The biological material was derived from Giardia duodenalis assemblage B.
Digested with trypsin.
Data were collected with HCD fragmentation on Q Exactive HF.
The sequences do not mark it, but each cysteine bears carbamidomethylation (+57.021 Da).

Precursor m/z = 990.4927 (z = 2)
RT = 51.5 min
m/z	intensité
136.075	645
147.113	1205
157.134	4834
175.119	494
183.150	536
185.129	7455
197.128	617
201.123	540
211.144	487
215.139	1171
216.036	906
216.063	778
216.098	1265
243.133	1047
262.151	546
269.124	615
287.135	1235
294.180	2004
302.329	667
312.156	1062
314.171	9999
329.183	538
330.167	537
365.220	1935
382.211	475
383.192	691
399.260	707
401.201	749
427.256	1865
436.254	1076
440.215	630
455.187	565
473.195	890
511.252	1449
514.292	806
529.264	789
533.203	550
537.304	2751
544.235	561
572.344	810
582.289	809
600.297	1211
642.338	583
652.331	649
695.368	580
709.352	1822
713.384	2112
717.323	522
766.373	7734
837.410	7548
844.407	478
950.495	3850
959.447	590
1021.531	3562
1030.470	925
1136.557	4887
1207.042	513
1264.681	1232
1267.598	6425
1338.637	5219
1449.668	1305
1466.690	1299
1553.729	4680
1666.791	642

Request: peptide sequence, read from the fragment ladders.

For precursor m/z 990.4927 and charge 2+: neutral mass 1978.971 Da.

From the C-terminus, the y series, with water plus one proton (19.018) as its origin:
y1 147.113: +128.095 = K
y2 294.180: +147.067 = F
y3 365.220: +71.040 = A
y4 436.254: +71.034 = A
y5 537.304: +101.050 = T
y6 652.331: +115.027 = D
y7 709.352: +57.021 = G
y8 766.373: +57.021 = G
y9 837.410: +71.037 = A
y10 950.495: +113.085 = L/I
y11 1021.531: +71.036 = A
y12 1136.557: +115.026 = D
y13 1267.598: +131.041 = M
y14 1338.637: +71.039 = A
y15 1466.690: +128.053 = Q
y16 1553.729: +87.039 = S
From the last y ion up to MH+: 426.25 = residues not identified by this step

b-ion ladder, read starting at the N-terminus, from a single proton (1.007):
b2 185.129: +184.122 = perhaps A + L/I (order unknown)
b3 314.171: +129.042 = E
b4 427.256: +113.085 = L/I
b5 514.292: +87.036 = S
b7 713.384: +199.092 = perhaps A + Q (order unknown)
b9 959.447: +246.063 = perhaps D + M (order unknown)

So far the sequence reads [gap 184.122]ELSQAMDALAGGDTAAFK, with masses in place of the unread parts. Mass does not tell L from I, so L stands for either.

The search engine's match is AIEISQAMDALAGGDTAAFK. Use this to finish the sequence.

Gap 184.122 -> AI (184.121)
Calculated mass 1978.967 Da; observed 1978.971 Da.

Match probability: 0.99
What each peak is: 147.113: y1 | 157.134: a2 | 185.129: b2 | 201.123: int. IS | 215.139: int. IE-CO | 216.098: int. SQ | 243.133: int. IE | 269.124: int. SQA-H2O | 287.135: int. SQA | 294.180: y2 | 312.156: int. EIS-H2O | 314.171: b3 | 329.183: int. ISQ | 330.167: int. EIS | 365.220: y3 | 399.260: a4 | 427.256: b4 | 436.254: y4 | 514.292: b5 | 537.304: y5 | 652.331: y6 | 695.368: b7-H2O | 709.352: y7 | 713.384: b7 | 766.373: y8 | 837.410: y9 | 950.495: y10 | 959.447: b9 | 1021.531: y11 | 1136.557: y12 | 1267.598: y13 | 1338.637: y14 | 1449.668: y15-NH3 | 1466.690: y15 | 1553.729: y16